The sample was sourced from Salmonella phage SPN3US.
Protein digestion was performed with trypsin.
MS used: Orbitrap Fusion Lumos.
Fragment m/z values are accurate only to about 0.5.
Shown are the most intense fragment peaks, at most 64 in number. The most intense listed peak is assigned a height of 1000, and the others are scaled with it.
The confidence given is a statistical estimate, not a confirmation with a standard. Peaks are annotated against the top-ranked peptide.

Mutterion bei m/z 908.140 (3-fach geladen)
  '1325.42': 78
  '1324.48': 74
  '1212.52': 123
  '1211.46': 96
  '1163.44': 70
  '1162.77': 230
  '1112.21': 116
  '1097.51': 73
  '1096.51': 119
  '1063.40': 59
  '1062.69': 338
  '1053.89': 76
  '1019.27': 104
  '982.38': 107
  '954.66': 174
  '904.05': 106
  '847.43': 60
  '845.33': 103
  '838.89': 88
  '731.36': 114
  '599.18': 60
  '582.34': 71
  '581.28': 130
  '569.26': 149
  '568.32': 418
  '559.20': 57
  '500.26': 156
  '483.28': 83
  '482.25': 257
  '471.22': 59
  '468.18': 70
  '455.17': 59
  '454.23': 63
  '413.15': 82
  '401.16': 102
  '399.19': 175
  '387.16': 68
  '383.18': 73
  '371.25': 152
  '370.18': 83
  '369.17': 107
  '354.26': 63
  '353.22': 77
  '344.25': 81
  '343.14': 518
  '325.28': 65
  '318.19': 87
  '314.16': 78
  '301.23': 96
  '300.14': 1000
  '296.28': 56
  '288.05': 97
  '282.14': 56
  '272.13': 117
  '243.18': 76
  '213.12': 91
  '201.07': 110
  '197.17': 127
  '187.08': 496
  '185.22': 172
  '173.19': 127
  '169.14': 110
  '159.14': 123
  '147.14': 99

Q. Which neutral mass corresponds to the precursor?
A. With 1.00728 as the proton mass, (m/z − 1.00728) × 3 = 2721.398 Da.

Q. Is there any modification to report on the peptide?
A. The answer is no.

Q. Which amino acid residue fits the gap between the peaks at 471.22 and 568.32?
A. They sit 97.10 apart, and that matches proline (P) (residue mass 97.05).

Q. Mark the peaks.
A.
- 147.14: y1
- 159.14: a2
- 187.08: b2
- 272.13: a3
- 282.14: b3-H2O
- 300.14: b3
- 325.28: y3-H2O
- 343.14: y3
- 399.19: b4
- 454.23: y4-NH3
- 471.22: y4
- 482.25: b5-H2O
- 483.28: b5-H2O iso1
- 500.26: b5
- 568.32: y5
- 569.26: y5 iso1
- 581.28: b6-H2O
- 599.18: b6
- 731.36: y6
- 838.89: y14-NH3++ or y14-H2O++
- 845.33: y7
- 847.43: y14++
- 904.05: y15++
- 954.66: y16++
- 982.38: y8
- 1019.27: y17++
- 1062.69: y18++
- 1096.51: y9
- 1097.51: y9 iso1
- 1112.21: y19++
- 1162.77: y20++
- 1211.46: y10
- 1212.52: y21++

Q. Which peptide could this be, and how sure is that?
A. GELVTVSETLQQILDNHNYPQPVK
Confidence in the match: secure

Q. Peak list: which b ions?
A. b2, b3, b4, b5 and b6.